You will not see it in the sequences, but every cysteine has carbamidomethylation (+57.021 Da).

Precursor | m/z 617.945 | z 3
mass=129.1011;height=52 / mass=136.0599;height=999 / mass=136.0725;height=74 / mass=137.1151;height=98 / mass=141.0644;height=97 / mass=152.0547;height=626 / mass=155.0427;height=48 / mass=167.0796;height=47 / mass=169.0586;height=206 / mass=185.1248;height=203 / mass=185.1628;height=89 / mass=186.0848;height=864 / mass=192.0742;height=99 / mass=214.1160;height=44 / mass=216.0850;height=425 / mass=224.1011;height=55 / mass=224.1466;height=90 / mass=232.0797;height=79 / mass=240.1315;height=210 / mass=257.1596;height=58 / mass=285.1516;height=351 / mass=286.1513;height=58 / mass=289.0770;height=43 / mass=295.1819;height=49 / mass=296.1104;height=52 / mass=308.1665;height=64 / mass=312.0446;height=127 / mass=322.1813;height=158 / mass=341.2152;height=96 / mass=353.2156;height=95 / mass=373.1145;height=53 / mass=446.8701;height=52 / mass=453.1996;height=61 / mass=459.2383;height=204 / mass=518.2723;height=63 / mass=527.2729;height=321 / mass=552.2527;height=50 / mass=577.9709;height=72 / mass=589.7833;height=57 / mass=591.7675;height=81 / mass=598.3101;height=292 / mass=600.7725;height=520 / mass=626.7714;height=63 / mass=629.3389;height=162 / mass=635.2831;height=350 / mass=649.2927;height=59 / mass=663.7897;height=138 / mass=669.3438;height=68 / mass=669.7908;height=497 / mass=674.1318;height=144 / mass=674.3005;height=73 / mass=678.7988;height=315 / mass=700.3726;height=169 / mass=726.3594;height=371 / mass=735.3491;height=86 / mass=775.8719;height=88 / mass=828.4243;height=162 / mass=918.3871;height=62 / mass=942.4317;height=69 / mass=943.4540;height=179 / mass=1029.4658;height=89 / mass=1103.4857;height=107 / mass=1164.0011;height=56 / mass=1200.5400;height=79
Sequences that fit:
* ANVLSS[+79.9663]PCDQAGLHHR[+10.0083] (95%)
PTMs: phosphorylation on S6 and a heavy SILAC label on R16
Chemical formula: C66[13C]6H117N22[15N]4O27PS
Share of listed intensity explained: 39%
Bonds covered: 10 of 15
Source protein: Protein FAM53B (FAM53B, Q14153)
Organism: Homo sapiens
Neutral mass: 1850.813 Da
Order taken from the database: A1-N2, L4-S6, D9-Q10, G12-L13
Fragment assignments:
mass=129.1011;height=52 "none" / mass=136.0599;height=999 "none" / mass=136.0725;height=74 "none" / mass=137.1151;height=98 "none" / mass=141.0644;height=97 "none" / mass=152.0547;height=626 "none" / mass=155.0427;height=48 "none" / mass=167.0796;height=47 "none" / mass=169.0586;height=206 "b(2)-NH3" / mass=185.1248;height=203 "y(1)" / mass=185.1628;height=89 "none" / mass=186.0848;height=864 "b(2)" / mass=192.0742;height=99 "none" / mass=214.1160;height=44 "none" / mass=216.0850;height=425 "none" / mass=224.1011;height=55 "none" / mass=224.1466;height=90 "none" / mass=232.0797;height=79 "none" / mass=240.1315;height=210 "none" / mass=257.1596;height=58 "a(3)" / mass=285.1516;height=351 "b(3)" / mass=286.1513;height=58 "b(3) iso1" / mass=289.0770;height=43 "none" / mass=295.1819;height=49 "none" / mass=296.1104;height=52 "none" / mass=308.1665;height=64 "GLH internal" / mass=312.0446;height=127 "none" / mass=322.1813;height=158 "y(2)" / mass=341.2152;height=96 "none" / mass=353.2156;height=95 "none" / mass=373.1145;height=53 "PCD internal" / mass=446.8701;height=52 "none" / mass=453.1996;height=61 "none" / mass=459.2383;height=204 "y(3)" / mass=518.2723;height=63 "none" / mass=527.2729;height=321 "none" / mass=552.2527;height=50 "y(9)²⁺" / mass=577.9709;height=72 "none" / mass=589.7833;height=57 "none" / mass=591.7675;height=81 "y(10)-H2O²⁺" / mass=598.3101;height=292 "none" / mass=600.7725;height=520 "y(10)²⁺" / mass=626.7714;height=63 "none" / mass=629.3389;height=162 "y(5)" / mass=635.2831;height=350 "y(11)-H3PO4²⁺" / mass=649.2927;height=59 "none" / mass=663.7897;height=138 "none" / mass=669.3438;height=68 "none" / mass=669.7908;height=497 "none" / mass=674.1318;height=144 "none" / mass=674.3005;height=73 "none" / mass=678.7988;height=315 "y(12)-H3PO4²⁺" / mass=700.3726;height=169 "y(6)" / mass=726.3594;height=371 "none" / mass=735.3491;height=86 "none" / mass=775.8719;height=88 "none" / mass=828.4243;height=162 "none" / mass=918.3871;height=62 "none" / mass=942.4317;height=69 "none" / mass=943.4540;height=179 "y(8)" / mass=1029.4658;height=89 "none" / mass=1103.4857;height=107 "y(9)" / mass=1164.0011;height=56 "none" / mass=1200.5400;height=79 "y(10)"

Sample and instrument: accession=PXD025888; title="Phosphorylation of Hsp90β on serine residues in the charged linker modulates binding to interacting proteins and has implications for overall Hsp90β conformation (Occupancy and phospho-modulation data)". The sample comes from Homo sapiens. Mass spectrometer: Orbitrap Fusion.